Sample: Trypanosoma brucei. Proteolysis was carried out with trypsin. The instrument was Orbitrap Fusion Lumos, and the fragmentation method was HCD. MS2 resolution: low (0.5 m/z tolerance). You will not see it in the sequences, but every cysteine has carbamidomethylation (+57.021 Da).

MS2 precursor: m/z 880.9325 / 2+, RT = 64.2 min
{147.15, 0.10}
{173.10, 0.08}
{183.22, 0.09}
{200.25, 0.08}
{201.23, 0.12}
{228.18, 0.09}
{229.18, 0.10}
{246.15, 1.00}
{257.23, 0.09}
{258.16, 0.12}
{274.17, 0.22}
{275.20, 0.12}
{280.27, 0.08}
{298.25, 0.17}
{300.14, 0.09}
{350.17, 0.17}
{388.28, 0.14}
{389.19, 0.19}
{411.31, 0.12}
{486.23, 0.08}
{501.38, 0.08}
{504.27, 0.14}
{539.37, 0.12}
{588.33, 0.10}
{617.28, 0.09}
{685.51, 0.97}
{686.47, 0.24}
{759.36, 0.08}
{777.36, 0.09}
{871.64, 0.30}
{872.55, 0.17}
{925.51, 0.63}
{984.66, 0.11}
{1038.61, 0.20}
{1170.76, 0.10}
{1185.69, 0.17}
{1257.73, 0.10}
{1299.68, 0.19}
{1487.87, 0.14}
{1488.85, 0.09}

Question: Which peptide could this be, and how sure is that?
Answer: CIDDSGELWPSLLQK, probability 0.99

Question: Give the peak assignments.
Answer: 246.15 a2+ | 685.51 y6+ | 871.64 y7+ | 686.47 y6+ iso1 | 274.17 b2+ | 389.19 b3+ | 872.55 y7+ iso1 | 504.27 b4+ | 388.28 y3+ | 1487.87 y13+ | 275.20 y2+ | 258.16 y2-NH3+ | 984.66 y8+ | 1170.76 y10+ | 588.33 y5+ | 147.15 y1+ | 1257.73 y11+ | 1488.85 y13+ iso1 | 257.23 y2-H2O+ | 777.36 b7+ | 501.38 y4+ | 759.36 b7-H2O+ | 486.23 b4-H2O+

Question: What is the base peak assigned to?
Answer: At m/z 246.15 the ion is a2+, which denotes the first 2 residues (CI), charge 1+, minus CO.